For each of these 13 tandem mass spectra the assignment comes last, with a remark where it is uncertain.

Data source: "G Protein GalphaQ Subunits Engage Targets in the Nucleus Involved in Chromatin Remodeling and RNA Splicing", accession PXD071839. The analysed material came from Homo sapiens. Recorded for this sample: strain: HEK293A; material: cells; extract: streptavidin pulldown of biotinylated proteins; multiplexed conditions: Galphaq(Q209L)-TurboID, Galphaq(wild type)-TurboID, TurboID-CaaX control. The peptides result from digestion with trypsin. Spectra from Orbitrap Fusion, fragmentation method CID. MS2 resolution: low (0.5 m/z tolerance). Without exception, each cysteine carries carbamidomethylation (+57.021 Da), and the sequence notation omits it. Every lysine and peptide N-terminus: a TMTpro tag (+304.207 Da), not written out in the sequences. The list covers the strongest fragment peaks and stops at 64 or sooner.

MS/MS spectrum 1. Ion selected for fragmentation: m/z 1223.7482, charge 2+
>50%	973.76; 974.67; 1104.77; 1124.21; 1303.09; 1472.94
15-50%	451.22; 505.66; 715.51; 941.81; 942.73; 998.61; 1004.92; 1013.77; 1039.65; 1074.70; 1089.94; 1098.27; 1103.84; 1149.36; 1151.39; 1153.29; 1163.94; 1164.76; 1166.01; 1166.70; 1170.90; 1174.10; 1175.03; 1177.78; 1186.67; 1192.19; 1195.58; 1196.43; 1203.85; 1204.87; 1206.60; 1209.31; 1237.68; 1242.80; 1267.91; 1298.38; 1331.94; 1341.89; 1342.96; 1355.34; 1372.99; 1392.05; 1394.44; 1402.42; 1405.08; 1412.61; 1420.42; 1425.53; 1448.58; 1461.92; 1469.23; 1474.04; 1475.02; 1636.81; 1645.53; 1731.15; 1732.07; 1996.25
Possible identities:
  LSPLPSLMVVMPLAQIK via the M+1 peak, very likely, 90%
Bonds covered: 5 of 16
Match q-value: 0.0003
Annotated peaks: 715.51 = b4, 973.76 = y6, 974.67 = y6 M+1, 1104.77 = y7, 1203.85 = y8, 1242.80 = b9, 1303.09 = y9, 1341.89 = b10, 1342.96 = b10 M+1, 1472.94 = b11, 1474.04 = b11 M+1, 1731.15 = y13, 1732.07 = y13 M+1

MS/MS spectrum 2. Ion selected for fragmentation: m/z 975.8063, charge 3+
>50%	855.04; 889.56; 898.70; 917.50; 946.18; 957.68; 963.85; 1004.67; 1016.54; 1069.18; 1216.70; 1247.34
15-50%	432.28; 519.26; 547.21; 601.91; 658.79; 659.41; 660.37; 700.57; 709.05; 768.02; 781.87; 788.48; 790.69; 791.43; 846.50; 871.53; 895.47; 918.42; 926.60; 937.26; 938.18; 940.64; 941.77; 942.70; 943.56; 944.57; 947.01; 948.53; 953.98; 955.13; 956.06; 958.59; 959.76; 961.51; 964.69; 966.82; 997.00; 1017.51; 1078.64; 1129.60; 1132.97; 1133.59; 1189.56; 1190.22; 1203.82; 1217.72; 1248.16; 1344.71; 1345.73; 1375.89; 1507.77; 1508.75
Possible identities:
  VDQSHSEDNTYQSLVEQLDQER via the M+1 peak, near certain, 98%
Bonds covered: 15 of 21
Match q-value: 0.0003
Annotated peaks: 432.28 = y3, 519.26 = b2, 547.21 = y4, 601.91 = b8(2+), 658.79 = b9(2+), 660.37 = y5, 788.48 = y6, 855.04 = b12(2+), 871.53 = b5, 898.70 = b13(2+), 917.50 = y7, 918.42 = y7 M+1, 940.64 = b6-H2O, 946.18 = b14-H2O(2+), 955.13 = b14(2+), 1004.67 = b15(2+), 1016.54 = y8, 1017.51 = y8 M+1, 1069.18 = b16(2+), 1129.60 = y9, 1132.97 = b17(2+), 1189.56 = b18(2+), 1203.82 = y20(2+), 1216.70 = y10, 1217.72 = y10 M+1, 1247.34 = b19(2+), 1344.71 = y11, 1345.73 = y11 M+1, 1375.89 = b21(2+), 1507.77 = y12, 1508.75 = y12 M+1

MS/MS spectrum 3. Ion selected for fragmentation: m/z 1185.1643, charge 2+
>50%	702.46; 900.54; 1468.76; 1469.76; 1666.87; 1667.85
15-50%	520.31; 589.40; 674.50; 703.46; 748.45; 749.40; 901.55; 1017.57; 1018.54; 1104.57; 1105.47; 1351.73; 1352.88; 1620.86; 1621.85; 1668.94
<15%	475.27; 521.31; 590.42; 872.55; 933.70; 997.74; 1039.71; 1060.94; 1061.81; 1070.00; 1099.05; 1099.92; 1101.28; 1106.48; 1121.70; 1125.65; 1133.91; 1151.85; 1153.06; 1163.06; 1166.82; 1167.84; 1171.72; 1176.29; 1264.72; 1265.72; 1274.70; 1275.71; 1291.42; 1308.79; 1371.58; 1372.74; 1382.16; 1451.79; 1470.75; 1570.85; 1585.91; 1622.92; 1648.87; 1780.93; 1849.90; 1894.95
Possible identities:
  GINLPTPPGLSPGDLDVFVR via the M+1 peak, very likely, 90%
  GIN[Deamidated]LPTPPGLSPGDLDVFVR, long shot, 5%
Bonds covered: 10 of 19
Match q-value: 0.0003
Annotated peaks under the best match: 475.27 = b2, 520.31 = y4, 521.31 = y4 M+1, 589.40 = b3, 590.42 = b3 M+1, 674.50 = a4, 702.46 = b4, 703.46 = b4 M+1, 748.45 = y6, 749.40 = y6 M+1, 872.55 = a6, 900.54 = b6, 901.55 = b6 M+1, 997.74 = b7, 1017.57 = y9, 1018.54 = y9 M+1, 1104.57 = y10, 1105.47 = y10 M+1, 1264.72 = b10, 1265.72 = b10 M+1, 1274.70 = y12, 1275.71 = y12 M+1, 1351.73 = b11, 1352.88 = b11 M+1, 1371.58 = y13, 1372.74 = y13 M+1, 1451.79 = y14-NH3, 1468.76 = y14, 1469.76 = y14 M+1, 1620.86 = b14, 1621.85 = b14 M+1, 1648.87 = y16-H2O, 1666.87 = y16

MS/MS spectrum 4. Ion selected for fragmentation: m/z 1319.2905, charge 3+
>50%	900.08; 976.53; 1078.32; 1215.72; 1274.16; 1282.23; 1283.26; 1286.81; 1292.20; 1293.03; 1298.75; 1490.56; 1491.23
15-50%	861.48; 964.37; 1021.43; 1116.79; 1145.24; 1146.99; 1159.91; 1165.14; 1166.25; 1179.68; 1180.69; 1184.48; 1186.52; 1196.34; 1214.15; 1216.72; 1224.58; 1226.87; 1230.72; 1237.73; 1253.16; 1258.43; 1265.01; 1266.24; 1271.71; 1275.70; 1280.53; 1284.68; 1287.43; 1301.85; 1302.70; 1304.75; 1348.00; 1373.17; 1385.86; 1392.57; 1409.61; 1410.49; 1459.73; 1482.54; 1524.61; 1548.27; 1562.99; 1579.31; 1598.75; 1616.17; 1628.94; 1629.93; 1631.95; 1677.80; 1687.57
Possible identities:
  GSLVVTN[Deamidated]GGVEHDLDQIDYIDSCTAEEEEAEVR via the M+1 peak, likely, 70%
Annotated peaks: 861.48 = y7 or b6, 900.08 = b15(2+), 964.37 = b16(2+), 976.53 = b7, 1078.32 = b18(2+), 1159.91 = b19(2+), 1392.57 = y12-NH3, 1409.61 = y12, 1410.49 = y12 M+1, 1490.56 = y26(2+), 1524.61 = y13

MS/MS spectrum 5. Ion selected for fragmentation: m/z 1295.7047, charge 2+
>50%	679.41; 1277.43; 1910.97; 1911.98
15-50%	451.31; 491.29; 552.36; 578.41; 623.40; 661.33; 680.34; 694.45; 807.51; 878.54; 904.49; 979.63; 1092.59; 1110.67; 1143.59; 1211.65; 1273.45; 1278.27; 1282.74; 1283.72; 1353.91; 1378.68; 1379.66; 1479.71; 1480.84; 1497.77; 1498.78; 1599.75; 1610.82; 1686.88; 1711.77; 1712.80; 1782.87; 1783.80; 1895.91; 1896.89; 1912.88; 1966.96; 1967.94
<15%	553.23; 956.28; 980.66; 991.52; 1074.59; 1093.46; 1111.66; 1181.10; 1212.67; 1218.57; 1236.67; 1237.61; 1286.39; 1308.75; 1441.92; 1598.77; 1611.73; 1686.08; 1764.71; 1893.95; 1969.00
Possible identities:
  SVSTPQSTGSAATMTALAATK via the M+1 peak, near certain, 99%
Bonds covered: 17 of 20
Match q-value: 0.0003
Annotated peaks: 451.31 = y1, 491.29 = b2, 552.36 = y2, 553.23 = y2 M+1, 578.41 = b3, 623.40 = y3, 661.33 = b4-H2O, 679.41 = b4, 680.34 = b4 M+1, 694.45 = y4, 807.51 = y5, 878.54 = y6, 904.49 = b6, 956.28 = y17(2+), 979.63 = y7, 980.66 = y7 M+1, 991.52 = b7, 1074.59 = b8-H2O, 1092.59 = b8, 1093.46 = b8 M+1, 1110.67 = y8, 1111.66 = y8 M+1, 1211.65 = y9, 1212.67 = y9 M+1, 1218.57 = b10-H2O, 1236.67 = b10, 1237.61 = b10 M+1, 1282.74 = y10, 1286.39 = p-H2O(2+), 1378.68 = b12, 1379.66 = b12 M+1, 1479.71 = b13, 1480.84 = b13 M+1, 1497.77 = y13, 1598.77 = y14, 1610.82 = b14, 1611.73 = b14 M+1, 1711.77 = b15, 1712.80 = b15 M+1, 1782.87 = b16, 1893.95 = y17-NH3, 1895.91 = b17, 1910.97 = y17, 1911.98 = y17 M+1, 1966.96 = b18, 1967.94 = b18 M+1

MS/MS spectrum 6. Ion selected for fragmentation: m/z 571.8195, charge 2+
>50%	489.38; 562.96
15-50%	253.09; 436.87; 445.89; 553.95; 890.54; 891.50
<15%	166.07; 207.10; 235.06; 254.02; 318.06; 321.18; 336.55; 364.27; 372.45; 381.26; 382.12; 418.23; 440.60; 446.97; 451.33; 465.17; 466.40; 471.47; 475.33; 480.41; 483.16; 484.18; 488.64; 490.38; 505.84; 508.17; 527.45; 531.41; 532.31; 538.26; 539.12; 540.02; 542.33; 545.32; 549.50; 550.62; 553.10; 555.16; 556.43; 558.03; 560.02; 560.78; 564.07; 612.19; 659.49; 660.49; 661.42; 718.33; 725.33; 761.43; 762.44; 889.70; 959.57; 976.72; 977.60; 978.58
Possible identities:
  LLETESF, near certain, 99%
Error: +4.6 ppm
Bonds covered: 6 of 6
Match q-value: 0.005
Annotated peaks: 166.07 = y1, 253.09 = y2, 382.12 = y3, 418.23 = b1, 483.16 = y4, 484.18 = y4 M+1, 531.41 = b2, 532.31 = b2 M+1, 562.96 = p-H2O(2+), 612.19 = y5, 660.49 = b3, 661.42 = b3 M+1, 761.43 = b4, 762.44 = b4 M+1, 890.54 = b5, 891.50 = b5 M+1, 959.57 = b6-H2O, 977.60 = b6, 978.58 = b6 M+1

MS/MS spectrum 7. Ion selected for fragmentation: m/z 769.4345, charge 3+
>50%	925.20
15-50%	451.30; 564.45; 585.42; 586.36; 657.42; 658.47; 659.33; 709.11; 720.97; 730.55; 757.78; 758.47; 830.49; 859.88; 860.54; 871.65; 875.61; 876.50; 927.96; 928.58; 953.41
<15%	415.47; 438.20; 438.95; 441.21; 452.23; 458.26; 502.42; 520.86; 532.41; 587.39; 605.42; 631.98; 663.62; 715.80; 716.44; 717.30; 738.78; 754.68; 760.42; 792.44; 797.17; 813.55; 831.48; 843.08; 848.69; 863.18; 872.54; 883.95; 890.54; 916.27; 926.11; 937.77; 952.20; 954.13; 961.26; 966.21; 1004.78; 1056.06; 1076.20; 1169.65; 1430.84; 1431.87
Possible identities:
  NLPSNPLEFN[Deamidated]PDVLK, toss-up, 60%
  NLPSNPLEFNPDVLK via the M+1 peak, long shot, 25%
Annotated peaks under the best match: 451.30 = y1, 452.23 = y1 M+1, 520.86 = b7(2+), 532.41 = b2, 564.45 = y2, 585.42 = b8(2+), 663.62 = y3, 716.44 = b4 or b10(2+), 813.55 = b12-H2O(2+) or b5-NH3, 830.49 = b5, 831.48 = b5 M+1, 863.18 = b13-H2O(2+), 871.65 = b13(2+), 875.61 = y5, 876.50 = y5 M+1, 928.58 = b14(2+), 1169.65 = b8

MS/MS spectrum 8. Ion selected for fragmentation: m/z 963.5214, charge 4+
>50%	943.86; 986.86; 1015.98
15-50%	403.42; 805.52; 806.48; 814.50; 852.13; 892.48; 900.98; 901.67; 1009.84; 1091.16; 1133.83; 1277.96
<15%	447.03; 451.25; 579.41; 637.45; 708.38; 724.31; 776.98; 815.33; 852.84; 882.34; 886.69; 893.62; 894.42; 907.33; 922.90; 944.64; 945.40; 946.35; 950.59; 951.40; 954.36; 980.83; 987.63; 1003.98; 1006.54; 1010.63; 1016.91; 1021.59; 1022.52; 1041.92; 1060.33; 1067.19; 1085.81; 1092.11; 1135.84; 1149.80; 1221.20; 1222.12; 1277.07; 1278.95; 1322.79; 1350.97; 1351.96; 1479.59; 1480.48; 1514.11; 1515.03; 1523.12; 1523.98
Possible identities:
  VCEHLN[Deamidated]LLEKDYFGLLFQESPEQK via the M+1 peak, toss-up, 50%
  VCEHLNLLEKDYFGLLFQESPEQK via the M+2 peak, long shot, 30%
  VCEHLNLLEKDYFGLLFQ[Deamidated]ESPEQK via the M+1 peak, long shot, 5%
Annotated peaks under the best match: 403.42 = y4(2+), 447.03 = y5(2+), 451.25 = y1, 579.41 = y2, 708.38 = y3, 805.52 = y4, 806.48 = y4 M+1, 814.50 = b15(3+), 852.13 = b16(3+), 892.48 = y5, 893.62 = y5 M+1, 943.86 = b18(3+), 986.86 = b19(3+), 1015.98 = b20(3+), 1021.59 = y6, 1221.20 = b15(2+), 1277.96 = b16(2+), 1523.12 = b20(2+) or y10

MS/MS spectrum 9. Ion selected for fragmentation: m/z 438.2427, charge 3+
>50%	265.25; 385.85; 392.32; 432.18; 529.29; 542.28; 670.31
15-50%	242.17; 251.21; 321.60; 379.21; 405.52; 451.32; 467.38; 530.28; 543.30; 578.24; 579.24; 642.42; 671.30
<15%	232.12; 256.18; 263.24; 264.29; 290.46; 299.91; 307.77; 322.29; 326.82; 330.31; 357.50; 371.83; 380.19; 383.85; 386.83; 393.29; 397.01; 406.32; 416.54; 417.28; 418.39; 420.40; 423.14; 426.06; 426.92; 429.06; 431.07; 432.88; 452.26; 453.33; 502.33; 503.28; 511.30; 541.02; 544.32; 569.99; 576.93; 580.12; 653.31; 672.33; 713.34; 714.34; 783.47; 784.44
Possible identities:
  SHLQYFGR via the M+1 peak, near certain, 98%
Bonds covered: 5 of 7
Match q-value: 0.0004
Annotated peaks: 232.12 = y2, 265.25 = b2(2+), 379.21 = y3, 380.19 = y3 M+1, 385.85 = b4(2+), 392.32 = y6(2+) or b1, 432.18 = p-H2O(3+), 467.38 = b5(2+), 511.30 = b2-H2O, 529.29 = b2, 530.28 = b2 M+1, 541.02 = b6(2+), 542.28 = y4, 543.30 = y4 M+1, 642.42 = b3, 653.31 = y5-NH3, 670.31 = y5, 671.30 = y5 M+1, 783.47 = y6, 784.44 = y6 M+1

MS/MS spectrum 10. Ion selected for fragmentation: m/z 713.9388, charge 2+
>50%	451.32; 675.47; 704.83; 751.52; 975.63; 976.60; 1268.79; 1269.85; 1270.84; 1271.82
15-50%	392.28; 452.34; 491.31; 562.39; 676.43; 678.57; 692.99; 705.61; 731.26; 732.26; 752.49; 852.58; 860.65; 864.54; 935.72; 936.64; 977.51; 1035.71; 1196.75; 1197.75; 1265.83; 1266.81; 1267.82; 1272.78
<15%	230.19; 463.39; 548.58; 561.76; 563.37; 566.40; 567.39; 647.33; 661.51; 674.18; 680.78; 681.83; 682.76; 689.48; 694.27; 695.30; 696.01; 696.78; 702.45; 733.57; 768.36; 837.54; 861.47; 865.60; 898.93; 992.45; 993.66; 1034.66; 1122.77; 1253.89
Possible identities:
  SVALGQDK via the M+1 peak, near certain, 99%
Bonds covered: 6 of 7
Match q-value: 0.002
Annotated peaks: 392.28 = b1, 451.32 = y1, 452.34 = y1 M+1, 463.39 = a2, 491.31 = b2, 562.39 = b3, 563.37 = b3 M+1, 566.40 = y2, 567.39 = y2 M+1, 675.47 = b4, 704.83 = p-H2O(2+), 751.52 = y4, 752.49 = y4 M+1, 860.65 = b6, 861.47 = b6 M+1, 864.54 = y5, 865.60 = y5 M+1, 935.72 = y6, 936.64 = y6 M+1, 975.63 = b7, 976.60 = b7 M+1, 1034.66 = y7

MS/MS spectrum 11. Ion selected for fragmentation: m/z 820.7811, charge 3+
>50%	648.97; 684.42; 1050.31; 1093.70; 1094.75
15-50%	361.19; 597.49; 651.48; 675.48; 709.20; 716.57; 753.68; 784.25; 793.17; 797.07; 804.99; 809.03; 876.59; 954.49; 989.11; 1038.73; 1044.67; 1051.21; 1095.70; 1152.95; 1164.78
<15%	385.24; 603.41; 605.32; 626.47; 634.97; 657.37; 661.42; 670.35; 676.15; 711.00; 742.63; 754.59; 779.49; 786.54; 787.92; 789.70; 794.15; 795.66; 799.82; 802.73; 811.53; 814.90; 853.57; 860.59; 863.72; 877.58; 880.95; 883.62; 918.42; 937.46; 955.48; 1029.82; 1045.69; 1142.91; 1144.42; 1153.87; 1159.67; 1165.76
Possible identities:
  NLALCPAN[Deamidated]HAPLQEAAVIPR, near certain, 98%
Error: -2.6 ppm
Bonds covered: 12 of 19
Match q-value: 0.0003
Annotated peaks: 385.24 = y3, 603.41 = b3, 626.47 = y6, 648.97 = b9(2+), 651.48 = y12(2+), 675.48 = b10-H2O(2+) or y19-H2O(3+), 684.42 = b10(2+), 709.20 = y13(2+), 716.57 = b4, 789.70 = b12(2+), 793.17 = y15(2+), 814.90 = p-H2O(3+), 853.57 = b13(2+), 876.59 = b5, 877.58 = b5 M+1, 883.62 = y8, 989.11 = b16(2+), 1029.82 = b17-H2O(2+), 1038.73 = b17(2+), 1044.67 = b7, 1045.69 = b7 M+1, 1093.70 = y10, 1094.75 = y10 M+1, 1159.67 = b8, 1164.78 = y11, 1165.76 = y11 M+1

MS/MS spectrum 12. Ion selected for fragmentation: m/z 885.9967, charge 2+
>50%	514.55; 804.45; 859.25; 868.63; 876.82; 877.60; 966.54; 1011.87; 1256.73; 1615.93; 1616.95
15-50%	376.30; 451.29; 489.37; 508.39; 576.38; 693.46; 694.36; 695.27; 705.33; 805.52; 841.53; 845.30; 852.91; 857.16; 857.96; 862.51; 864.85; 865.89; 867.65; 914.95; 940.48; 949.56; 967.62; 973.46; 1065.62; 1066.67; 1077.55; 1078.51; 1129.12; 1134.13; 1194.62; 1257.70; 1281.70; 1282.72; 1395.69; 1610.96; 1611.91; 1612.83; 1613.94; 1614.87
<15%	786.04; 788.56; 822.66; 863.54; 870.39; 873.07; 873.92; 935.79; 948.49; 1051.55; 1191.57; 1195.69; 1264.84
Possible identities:
  ALSEVSGENQK via the M+1 peak, near certain, 98%
Bonds covered: 9 of 10
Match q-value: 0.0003
Annotated peaks: 376.30 = b1, 451.29 = y1, 489.37 = b2, 576.38 = b3, 693.46 = y3, 694.36 = y3 M+1, 705.33 = b4, 804.45 = b5, 805.52 = b5 M+1, 822.66 = y4, 862.51 = y5-NH3, 863.54 = y5-NH3 M+1, 876.82 = p-H2O(2+), 948.49 = b7, 966.54 = y6, 967.62 = y6 M+1, 1065.62 = y7, 1066.67 = y7 M+1, 1077.55 = b8, 1078.51 = b8 M+1, 1191.57 = b9, 1194.62 = y8, 1195.69 = y8 M+1, 1281.70 = y9, 1282.72 = y9 M+1

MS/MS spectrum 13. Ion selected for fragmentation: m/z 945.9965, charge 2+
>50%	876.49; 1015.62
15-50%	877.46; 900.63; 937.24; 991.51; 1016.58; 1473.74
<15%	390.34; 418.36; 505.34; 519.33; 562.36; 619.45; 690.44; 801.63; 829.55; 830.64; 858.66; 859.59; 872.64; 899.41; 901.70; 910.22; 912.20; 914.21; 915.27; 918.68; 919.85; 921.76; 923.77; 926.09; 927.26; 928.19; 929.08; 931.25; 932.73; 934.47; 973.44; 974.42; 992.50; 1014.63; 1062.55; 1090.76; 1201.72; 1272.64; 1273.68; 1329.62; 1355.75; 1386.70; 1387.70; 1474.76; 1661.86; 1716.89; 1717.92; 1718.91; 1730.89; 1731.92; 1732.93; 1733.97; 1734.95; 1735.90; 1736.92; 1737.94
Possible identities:
  LSGGPLAN[Deamidated]GENSNLSR, near certain, 98%
Error: +0.9 ppm
Bonds covered: 9 of 15
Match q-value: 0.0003
Annotated peaks: 390.34 = a1, 418.36 = b1, 505.34 = b2, 562.36 = b3, 619.45 = b4, 690.44 = y6, 801.63 = a6, 829.55 = b6, 830.64 = b6 M+1, 872.64 = a7, 876.49 = y8, 877.46 = y8 M+1, 900.63 = b7, 901.70 = b7 M+1, 937.24 = p-H2O(2+), 973.44 = y9-H2O, 974.42 = y9-NH3, 991.51 = y9, 992.50 = y9 M+1, 1015.62 = b8, 1016.58 = b8 M+1, 1062.55 = y10, 1201.72 = b10, 1272.64 = y12, 1273.68 = y12 M+1, 1329.62 = y13, 1386.70 = y14, 1387.70 = y14 M+1, 1473.74 = y15, 1474.76 = y15 M+1, 1716.89 = b15, 1717.92 = b15 M+1